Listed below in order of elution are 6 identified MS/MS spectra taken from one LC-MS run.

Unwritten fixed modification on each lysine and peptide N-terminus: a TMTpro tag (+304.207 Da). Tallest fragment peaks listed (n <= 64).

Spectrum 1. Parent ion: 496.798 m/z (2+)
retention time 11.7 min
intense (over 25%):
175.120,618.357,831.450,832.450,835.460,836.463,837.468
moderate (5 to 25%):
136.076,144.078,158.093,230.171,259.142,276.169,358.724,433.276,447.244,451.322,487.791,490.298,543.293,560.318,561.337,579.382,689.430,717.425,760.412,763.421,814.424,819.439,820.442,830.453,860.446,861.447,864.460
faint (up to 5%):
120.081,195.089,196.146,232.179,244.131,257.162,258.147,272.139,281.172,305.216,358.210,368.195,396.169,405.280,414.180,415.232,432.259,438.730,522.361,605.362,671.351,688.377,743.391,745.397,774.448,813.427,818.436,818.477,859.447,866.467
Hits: {"QGAGVTR": 0.99}
Annotated peaks: 175.120: y1 | 276.169: y2 | 432.259: y4 | 560.318: y6 | 433.276: b1 | 490.298: b2 | 561.337: b3 | 618.357: b4 | 717.425: b5 | 818.477: b6 | 158.093: y1-17 | 259.142: y2-17 | 358.210: y3-17 | 415.232: y4-17 | 543.293: y6-17 | 405.280: a1 | 689.430: a5 | 487.791: prec-18(2+) | 258.147: internal GVT | 305.216: cleaved tag

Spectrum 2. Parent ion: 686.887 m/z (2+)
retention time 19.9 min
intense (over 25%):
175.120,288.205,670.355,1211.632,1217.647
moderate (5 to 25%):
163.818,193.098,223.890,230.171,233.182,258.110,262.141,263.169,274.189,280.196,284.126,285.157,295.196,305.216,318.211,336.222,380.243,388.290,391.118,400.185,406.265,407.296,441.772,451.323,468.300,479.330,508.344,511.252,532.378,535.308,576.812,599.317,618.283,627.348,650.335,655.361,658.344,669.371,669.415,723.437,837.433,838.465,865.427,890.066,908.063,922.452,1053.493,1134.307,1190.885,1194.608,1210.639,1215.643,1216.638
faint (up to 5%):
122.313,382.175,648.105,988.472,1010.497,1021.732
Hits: {"TEDSQGK": 0.90}
Annotated peaks: 451.323: y1 | 508.344: y2 | 723.437: y4 | 838.465: y5 | 406.265: b1 | 535.308: b2 | 650.335: b3 | 865.427: b5 | 922.452: b6 | 837.433: a5 | 305.216: cleaved tag

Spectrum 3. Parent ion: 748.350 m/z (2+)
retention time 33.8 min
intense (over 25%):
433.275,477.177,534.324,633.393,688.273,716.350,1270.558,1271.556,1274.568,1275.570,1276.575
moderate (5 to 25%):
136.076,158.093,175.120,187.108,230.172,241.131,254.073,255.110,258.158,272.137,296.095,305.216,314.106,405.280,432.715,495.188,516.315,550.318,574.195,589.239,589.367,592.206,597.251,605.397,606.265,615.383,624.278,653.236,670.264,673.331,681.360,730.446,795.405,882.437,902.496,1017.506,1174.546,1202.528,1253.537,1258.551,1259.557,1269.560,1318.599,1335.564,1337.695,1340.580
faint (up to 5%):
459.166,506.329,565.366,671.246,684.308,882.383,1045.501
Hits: {"SGTMNSYEM[+15.9949]R": 0.90}
Annotated peaks: 175.120: y1 | 550.318: b3 | 681.360: b4 | 795.405: b5 | 882.437: b6 | 1045.501: b7 | 1174.546: b8 | 158.093: y1-17 | 258.158: y2-64 | 882.383: y7-64 | 1017.506: a7 | 716.350: prec-64(2+) | 136.076: immonium Y | 305.216: cleaved tag

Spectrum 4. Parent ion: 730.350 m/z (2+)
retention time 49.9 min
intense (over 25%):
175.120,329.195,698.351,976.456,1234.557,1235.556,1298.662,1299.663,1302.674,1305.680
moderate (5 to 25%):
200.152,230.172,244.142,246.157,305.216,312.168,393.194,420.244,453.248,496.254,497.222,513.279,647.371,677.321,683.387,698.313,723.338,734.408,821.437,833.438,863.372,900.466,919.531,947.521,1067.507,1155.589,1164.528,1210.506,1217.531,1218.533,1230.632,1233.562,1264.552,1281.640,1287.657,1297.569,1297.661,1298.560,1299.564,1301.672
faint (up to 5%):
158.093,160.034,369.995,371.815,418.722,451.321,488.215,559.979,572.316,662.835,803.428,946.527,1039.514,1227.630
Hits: {"DLNSSMDM[+15.9949]AR": 0.90}
Annotated peaks: 175.120: y1 | 246.157: y2 | 393.194: y3 | 420.244: b1 | 647.371: b3 | 734.408: b4 | 821.437: b5 | 1067.507: b7 | 158.093: y1-17 | 329.195: y3-64 | 863.372: y8-64 | 976.456: y9-64 | 803.428: b5-18 | 1039.514: a7 | 698.351: prec-64(2+) | 305.216: cleaved tag

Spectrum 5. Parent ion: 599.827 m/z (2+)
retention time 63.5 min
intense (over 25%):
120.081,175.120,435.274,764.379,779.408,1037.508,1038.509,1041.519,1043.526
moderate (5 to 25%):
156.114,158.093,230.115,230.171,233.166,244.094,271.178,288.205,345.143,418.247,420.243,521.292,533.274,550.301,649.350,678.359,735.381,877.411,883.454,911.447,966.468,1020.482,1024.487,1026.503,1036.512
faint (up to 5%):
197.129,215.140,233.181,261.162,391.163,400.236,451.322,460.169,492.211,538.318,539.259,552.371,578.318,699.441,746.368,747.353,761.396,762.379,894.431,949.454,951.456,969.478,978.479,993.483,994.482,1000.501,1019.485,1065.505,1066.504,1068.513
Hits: {"DTQDFIR": 0.99}
Annotated peaks: 175.120: y1 | 288.205: y2 | 435.274: y3 | 550.301: y4 | 678.359: y5 | 779.408: y6 | 420.243: b1 | 521.292: b2 | 649.350: b3 | 764.379: b4 | 911.447: b5 | 158.093: y1-17 | 271.178: y2-17 | 418.247: y3-17 | 533.274: y4-17 | 761.396: y6-18 | 762.379: y6-17 | 746.368: b4-18 | 747.353: b4-17 | 883.454: a5 | 230.115: internal TQ | 233.166: internal FI-28 | 244.094: internal QD | 261.162: internal FI | 345.143: internal TQD | 391.163: internal QDF | 492.211: internal TQDF | 120.081: immonium F

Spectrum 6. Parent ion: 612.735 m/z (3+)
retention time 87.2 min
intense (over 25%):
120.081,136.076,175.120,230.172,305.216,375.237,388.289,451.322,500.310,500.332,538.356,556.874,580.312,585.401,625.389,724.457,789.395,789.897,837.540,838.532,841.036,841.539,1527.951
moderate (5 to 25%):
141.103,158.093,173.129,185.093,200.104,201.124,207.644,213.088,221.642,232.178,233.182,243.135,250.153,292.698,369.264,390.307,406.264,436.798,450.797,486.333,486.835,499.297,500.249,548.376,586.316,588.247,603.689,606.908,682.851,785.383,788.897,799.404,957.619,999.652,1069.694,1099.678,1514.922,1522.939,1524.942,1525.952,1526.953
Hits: {"KYVIVSSK": 0.99}
Annotated peaks: 451.322: y1 | 538.356: y2 | 625.389: y3 | 724.457: y4 | 837.540: y5 | 1099.678: y7 | 369.264: b1(2+) | 450.797: b2(2+) | 999.652: b3 | 500.332: b3(2+) | 556.874: b4(2+) | 136.076: immonium Y | 305.216: cleaved tag

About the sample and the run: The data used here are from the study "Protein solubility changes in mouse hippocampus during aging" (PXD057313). Source species: Mus musculus. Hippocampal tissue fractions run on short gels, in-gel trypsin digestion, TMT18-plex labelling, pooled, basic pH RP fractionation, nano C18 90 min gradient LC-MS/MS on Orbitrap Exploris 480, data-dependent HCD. The sample: run type: fraction series; material: hippocampus; fraction: 27. The proteins were cleaved with trypsin. Mass spectrometer Orbitrap Exploris 480, fragmentation HCD.